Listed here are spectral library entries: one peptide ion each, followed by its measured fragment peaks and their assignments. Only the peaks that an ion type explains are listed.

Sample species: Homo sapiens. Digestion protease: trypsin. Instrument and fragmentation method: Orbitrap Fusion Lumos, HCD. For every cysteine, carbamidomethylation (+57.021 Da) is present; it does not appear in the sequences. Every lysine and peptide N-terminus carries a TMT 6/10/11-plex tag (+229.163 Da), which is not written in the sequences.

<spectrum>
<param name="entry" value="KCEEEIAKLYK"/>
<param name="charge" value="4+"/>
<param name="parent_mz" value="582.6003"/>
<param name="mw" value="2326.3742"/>
<mz>136.076 230.170 294.218 376.276 438.755 503.278 539.340 540.862 559.330 567.798 578.099 578.350 578.596 597.023 597.400 624.340 651.372 651.709 652.423 659.861 661.928 726.440 870.982 871.485</mz>
<I>94 999 117 494 263 214 425 176 128 438 154 256 206 200 97 220 107 144 356 190 142 217 132 177</I>
<assignment>"immonium Y" "intact tag" "b1++" "y1" "b3++" "b4++" "y2" "y5++" "b8+++" "b5++" "precursor-H2O++++" "precursor-NH3++++" "precursor-NH3++++ iso1" "b9+++" "y6++" "b6++" "b10+++" "b10+++ iso1" "y3" "b7++" "y7++" "y8++" "y10++" "y10++ iso1"</assignment>
</spectrum>
Assignment confidence: high, 99%

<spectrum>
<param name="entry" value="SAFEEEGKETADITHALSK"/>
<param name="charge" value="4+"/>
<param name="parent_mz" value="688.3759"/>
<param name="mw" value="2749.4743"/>
<mz>110.071 120.080 181.108 209.103 230.170 239.113 376.276 388.241 392.749 463.308 487.310 535.311 576.392 647.429 664.350 668.862 702.024 725.704 733.386 783.909 793.396 819.428 876.938 885.527 933.480 974.997 984.004</mz>
<I>511 107 43 85 326 59 315 45 201 483 61 73 551 539 94 74 97 48 73 56 94 79 999 44 255 282 333</I>
<assignment>"immonium H" "immonium F" "int(HA-CO)" "int(HA)" "intact tag" "int(TH)" "y1" "b2" "y5++" "y2" "int(KE)" "b3" "y3" "y4" "b4" "b8++" "b15+++" "b16+++" "b9++" "b10++" "b5" "b11++" "b12++" "y6" "b13++" "b14-H2O++" "b14++"</assignment>
</spectrum>
Assignment confidence: high, 99%

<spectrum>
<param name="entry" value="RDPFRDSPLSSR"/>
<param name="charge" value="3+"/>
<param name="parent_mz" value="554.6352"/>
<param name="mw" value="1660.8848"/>
<mz>167.081 175.118 185.091 230.170 251.152 386.271 484.272 500.268 501.298 508.777 516.256 543.287 543.783 548.961 559.320 572.301 572.793 581.304 646.351 744.387 761.378 1047.523</mz>
<I>23 95 56 96 54 56 130 44 338 45 36 25 29 346 58 71 79 999 139 32 69 31</I>
<assignment>"int(SP-H2O)" "y1" "int(SP)" "intact tag" "b2++" "b1" "b2-NH3" "b6-NH3++" "b2" "b6++" "int(DPFR)" "b7-H2O++" "b7-NH3++" "precursor-NH3+++" "y5" "y10-H2O++" "y10-NH3++" "y10++" "y6" "b11++" "y7" "y9-NH3"</assignment>
</spectrum>
Assignment confidence: high, 99%

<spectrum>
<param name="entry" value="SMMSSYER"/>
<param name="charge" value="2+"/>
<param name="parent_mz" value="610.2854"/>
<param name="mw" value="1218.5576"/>
<mz>136.075 158.091 175.118 230.169 265.117 269.122 287.133 289.205 293.111 304.163 317.200 420.245 448.240 450.196 551.288 554.250 579.278 601.277 638.315 641.282 648.300 666.309 725.347 735.332 753.341 772.327 888.406 898.390 903.363 916.401 1017.446 1045.429</mz>
<I>548 189 999 883 69 200 154 97 76 60 257 88 316 127 93 77 292 363 90 160 151 389 201 322 828 184 227 149 231 283 128 450</I>
<assignment>"immonium Y" "y1-NH3" "y1" "intact tag" "int(YE-CO)" "y4-NH3++" "y2-NH3" "a1" "int(YE)" "y2" "b1" "a2" "b2" "y3-NH3" "a3" "y4" "b3" "precursor-H2O++" "a4" "y5" "b4-H2O" "b4" "a5" "b5-H2O" "b5" "y6" "a6" "b6-H2O" "y7" "b6" "a7" "b7"</assignment>
</spectrum>
Assignment confidence: high, 99%

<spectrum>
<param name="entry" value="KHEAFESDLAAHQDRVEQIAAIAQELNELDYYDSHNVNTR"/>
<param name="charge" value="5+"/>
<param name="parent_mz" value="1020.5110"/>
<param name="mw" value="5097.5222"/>
<mz>110.071 136.075 200.104 230.169 244.092 357.175 371.194 390.210 414.208 427.269 462.786 489.276 553.249 600.839 603.319 634.787 692.292 701.872 702.371 740.380 748.838 758.413 793.931 808.084 827.408 829.454 850.773 888.467 912.146 935.824 942.437 973.517 997.200 1082.897 1105.498 1268.561 1367.727 1383.585 1403.234 1496.677</mz>
<I>51 84 52 70 62 67 53 79 67 92 81 77 49 68 156 151 67 272 346 102 82 123 83 102 236 121 567 347 641 999 233 133 135 66 275 157 56 258 132 97</I>
<assignment>"immonium H" "immonium Y" "int(AQ)" "intact tag" "int(QD)" "int(VEQ)" "int(EQI)" "y3" "y7++" "b3++" "b4++" "y4" "y9++" "b6++" "y5" "y10++" "y11++" "b8++" "b8++ iso1" "y6" "y12++" "b9++" "b10++" "b17+++" "y7" "b11++" "b18+++" "b19+++" "b20+++" "b21+++" "y8" "b22+++" "b23+++" "b25+++" "y9" "y10" "b20++" "y11" "b21++" "y12"</assignment>
</spectrum>
Assignment confidence: high, 99%